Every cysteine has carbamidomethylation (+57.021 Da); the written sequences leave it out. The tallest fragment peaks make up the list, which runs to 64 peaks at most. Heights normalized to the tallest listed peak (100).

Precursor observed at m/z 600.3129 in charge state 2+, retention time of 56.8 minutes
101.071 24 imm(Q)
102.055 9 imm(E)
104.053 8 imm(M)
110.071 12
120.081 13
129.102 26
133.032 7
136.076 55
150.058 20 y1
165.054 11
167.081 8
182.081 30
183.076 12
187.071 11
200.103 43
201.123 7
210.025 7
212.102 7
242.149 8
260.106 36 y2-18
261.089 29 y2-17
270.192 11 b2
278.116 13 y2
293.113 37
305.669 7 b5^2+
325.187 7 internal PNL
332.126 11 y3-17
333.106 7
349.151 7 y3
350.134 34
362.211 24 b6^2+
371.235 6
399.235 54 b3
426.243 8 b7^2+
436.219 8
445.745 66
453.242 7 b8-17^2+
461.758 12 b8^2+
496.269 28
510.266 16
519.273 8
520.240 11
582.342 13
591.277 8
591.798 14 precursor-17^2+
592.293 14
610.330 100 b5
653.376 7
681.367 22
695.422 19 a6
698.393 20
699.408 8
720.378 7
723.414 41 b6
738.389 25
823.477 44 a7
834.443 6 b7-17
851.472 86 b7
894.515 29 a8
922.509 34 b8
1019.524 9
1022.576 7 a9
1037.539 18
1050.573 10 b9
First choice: RLEPNLQAQM (secure)
Modifications: none
Formula: C50H86N16O16S
Calculated monoisotopic mass: 1198.6128 Da
Precursor mass error: -1.3 ppm
Bonds covered: 7 of 9
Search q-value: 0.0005
Species: Homo sapiens
Measured neutral mass: 1198.611 Da
Specificity: one end was not made by the enzyme
Stretches of unproven order: R1-L2, P4-N5

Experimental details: In terms of species, the sample is from Homo sapiens. Conditions of this sample: material: prefrontal cortex, sarkosyl-insoluble filament extract; clinical group: FTLD-TDP type C; extract: sarkosyl-insoluble, chymotrypsin digest; fraction: 2. Digestion was done with chymotrypsin. MS2 spectra: HCD, acquired on Q Exactive Plus.